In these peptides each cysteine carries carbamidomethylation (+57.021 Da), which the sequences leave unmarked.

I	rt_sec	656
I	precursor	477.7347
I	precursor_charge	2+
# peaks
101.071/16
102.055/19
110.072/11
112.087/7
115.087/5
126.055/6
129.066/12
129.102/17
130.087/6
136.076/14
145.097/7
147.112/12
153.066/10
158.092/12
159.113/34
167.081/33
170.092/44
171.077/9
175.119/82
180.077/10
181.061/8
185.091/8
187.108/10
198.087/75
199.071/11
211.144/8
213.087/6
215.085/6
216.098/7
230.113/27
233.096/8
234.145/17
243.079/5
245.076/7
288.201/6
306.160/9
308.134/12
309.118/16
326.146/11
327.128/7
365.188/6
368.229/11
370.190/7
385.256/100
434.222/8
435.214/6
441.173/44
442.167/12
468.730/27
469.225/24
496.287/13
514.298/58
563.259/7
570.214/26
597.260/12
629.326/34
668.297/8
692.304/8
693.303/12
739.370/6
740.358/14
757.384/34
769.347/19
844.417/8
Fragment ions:
175.119 y1 +R
288.201 y2 +L
385.256 y3 +P
514.298 y4 +E
629.326 y5 +D
757.384 y6 +Q
198.087 b2 +QS(-h2o)
326.146 b3 +Q
441.173 b4 +D
570.214 b5 +E
158.092 y1-NH3
368.229 y3-NH3
496.287 y4-H2O
306.160 y5-H2O++
739.370 y6-H2O
740.358 y6-NH3
370.190 y6-H2O++
180.077 b2-H2O
181.061 b2-NH3
308.134 b3-H2O
309.118 b3-NH3
101.071 a1
170.092 a2
468.730 prec-H2O++
469.225 prec-NH3++
211.144 int(PL)
245.076 int(DE)
102.055 E immonium
112.087 R-NH3 immonium
Best candidate: QS(-h2o)QDEPLR
Certainty: very likely
Modified residues: dehydration on S2; Chemical formula: C39H63N13O15; Explained intensity: 65%; Taxon: Homo sapiens; Residues the ladder does not order: Q1-S2

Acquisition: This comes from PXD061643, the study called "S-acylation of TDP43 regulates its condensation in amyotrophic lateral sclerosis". The sample is from Homo sapiens. Recorded for this sample: strain: SH-SY5Y; material: cells; genotype: TurboID-TDP43 C244A mutant; extract: streptavidin pull-down. Protease used: trypsin. Recorded with HCD fragmentation (instrument: Q Exactive).